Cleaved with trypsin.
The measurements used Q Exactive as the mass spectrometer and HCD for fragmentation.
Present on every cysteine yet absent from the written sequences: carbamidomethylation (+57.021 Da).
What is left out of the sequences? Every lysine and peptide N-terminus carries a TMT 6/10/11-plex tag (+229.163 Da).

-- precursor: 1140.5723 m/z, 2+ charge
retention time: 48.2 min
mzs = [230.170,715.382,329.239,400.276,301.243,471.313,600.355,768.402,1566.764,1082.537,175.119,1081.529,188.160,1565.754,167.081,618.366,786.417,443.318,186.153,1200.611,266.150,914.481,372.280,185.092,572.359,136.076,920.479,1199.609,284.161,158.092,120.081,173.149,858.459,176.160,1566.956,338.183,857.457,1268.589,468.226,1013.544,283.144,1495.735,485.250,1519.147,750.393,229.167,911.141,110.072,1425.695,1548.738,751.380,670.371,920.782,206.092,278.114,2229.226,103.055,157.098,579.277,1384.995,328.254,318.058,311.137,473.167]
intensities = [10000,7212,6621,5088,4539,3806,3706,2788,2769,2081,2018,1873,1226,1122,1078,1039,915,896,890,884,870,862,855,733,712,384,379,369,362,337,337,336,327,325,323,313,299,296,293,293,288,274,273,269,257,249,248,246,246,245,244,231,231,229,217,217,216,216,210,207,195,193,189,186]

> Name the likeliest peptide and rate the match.
VAAEN(deam)AAGVGEPSEPSVFYR
ID confidence: 0.99
Alternatives: none in contention

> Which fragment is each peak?
120.081 is Imm-F | 136.076 is Imm-Y | 157.098 is internal GV | 158.092 is y1-NH3 | 167.081 is internal PS-H2O | 175.119 is y1 | 185.092 is internal PS | 230.170 is whole tag | 266.150 is internal PSV-H2O | 283.144 is internal FY-CO | 284.161 is internal PSV | 301.243 is a1 | 311.137 is internal FY | 329.239 is b1 | 338.183 is y2 | 372.280 is a2 | 400.276 is b2 | 443.318 is a3 | 468.226 is y3-NH3 | 471.313 is b3 | 485.250 is y3 | 572.359 is a4 | 600.355 is b4 | 715.382 is b5 | 750.393 is y6-H2O | 751.380 is y6-NH3 | 768.402 is y6 | 786.417 is b6 | 857.457 is b7 | 858.459 is b7+i | 914.481 is b8 | 1013.544 is b9 | 1081.529 is y9 | 1082.537 is y9+i | 1199.609 is b11 | 1548.738 is y15-NH3 | 1565.754 is y15

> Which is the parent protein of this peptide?
Titin (Ttn, A2ASS6), residues 26765 to 26784.

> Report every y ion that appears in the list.
y1, y2, y3, y6, y9 and y15.